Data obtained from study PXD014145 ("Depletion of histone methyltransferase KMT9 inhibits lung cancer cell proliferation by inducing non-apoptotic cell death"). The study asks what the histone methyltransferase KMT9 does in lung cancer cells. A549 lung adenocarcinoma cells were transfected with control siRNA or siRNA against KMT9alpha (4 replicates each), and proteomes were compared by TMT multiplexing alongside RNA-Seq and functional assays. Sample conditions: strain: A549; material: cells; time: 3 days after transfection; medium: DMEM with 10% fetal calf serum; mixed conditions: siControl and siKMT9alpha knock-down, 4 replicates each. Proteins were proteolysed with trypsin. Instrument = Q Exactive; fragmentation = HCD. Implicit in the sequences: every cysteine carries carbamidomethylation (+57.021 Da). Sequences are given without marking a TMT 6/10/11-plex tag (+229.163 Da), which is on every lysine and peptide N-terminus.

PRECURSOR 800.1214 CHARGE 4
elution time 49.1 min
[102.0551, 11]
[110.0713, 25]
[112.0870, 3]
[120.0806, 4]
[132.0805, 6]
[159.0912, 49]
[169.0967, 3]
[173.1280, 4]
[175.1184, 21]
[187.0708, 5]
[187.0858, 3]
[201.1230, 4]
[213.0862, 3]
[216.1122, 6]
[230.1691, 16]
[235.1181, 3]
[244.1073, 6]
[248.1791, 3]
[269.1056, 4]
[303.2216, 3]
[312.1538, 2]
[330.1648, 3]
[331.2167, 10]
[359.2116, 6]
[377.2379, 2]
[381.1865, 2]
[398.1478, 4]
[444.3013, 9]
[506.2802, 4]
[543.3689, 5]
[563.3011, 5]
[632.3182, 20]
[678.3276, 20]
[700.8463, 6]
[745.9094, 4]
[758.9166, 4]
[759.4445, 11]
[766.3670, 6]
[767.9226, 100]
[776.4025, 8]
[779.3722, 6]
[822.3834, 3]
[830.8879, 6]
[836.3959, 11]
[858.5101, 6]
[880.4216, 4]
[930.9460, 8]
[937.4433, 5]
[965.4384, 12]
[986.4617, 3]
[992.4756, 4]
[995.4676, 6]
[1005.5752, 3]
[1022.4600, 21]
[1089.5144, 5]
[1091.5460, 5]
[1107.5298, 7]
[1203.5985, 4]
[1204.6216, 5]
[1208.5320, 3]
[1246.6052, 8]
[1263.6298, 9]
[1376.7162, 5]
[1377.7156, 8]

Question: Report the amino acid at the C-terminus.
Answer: Arginine (R).

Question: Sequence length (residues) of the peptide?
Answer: Length: 25 residues.

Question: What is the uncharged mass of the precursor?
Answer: 3196.456 Da, obtained as 4 × (m/z − 1.00728).

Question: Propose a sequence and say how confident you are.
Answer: EFGDTGEGWETVEMHPAYTEEELRR (0.99)

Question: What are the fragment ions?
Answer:
175.1184  y(1)
331.2167  y(2)
444.3013  y(3)
1263.6298  y(10)
632.3182  y(10)^2+
700.8463  y(11)^2+
766.3670  y(12)^2+
830.8879  y(13)^2+
880.4216  y(14)^2+
930.9460  y(15)^2+
995.4676  y(16)^2+
359.2116  b(1)
506.2802  b(2)
563.3011  b(3)
678.3276  b(4)
779.3722  b(5)
836.3959  b(6)
965.4384  b(7)
1022.4600  b(8)
1208.5320  b(9)
1246.6052  y(10)-17
986.4617  y(16)-18^2+
937.4433  a(7)
169.0967  internal-PA
173.1280  internal-TV-28
187.0708  internal-GE
201.1230  internal-TV
216.1122  internal-GW-28
235.1181  internal-HP
244.1073  internal-GW
269.1056  internal-MH
312.1538  internal-ETV-18
330.1648  internal-ETV
398.1478  internal-EMH
102.0551  immonium E
110.0713  immonium H
112.0870  immonium R-17
120.0806  immonium F
159.0912  immonium W
230.1691  whole tag

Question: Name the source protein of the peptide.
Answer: Nucleobindin-1 (NUCB1, Q02818), residues 325 to 349.

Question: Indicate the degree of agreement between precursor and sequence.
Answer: The m/z should be 800.1225 in theory, so the error is -1.4 ppm.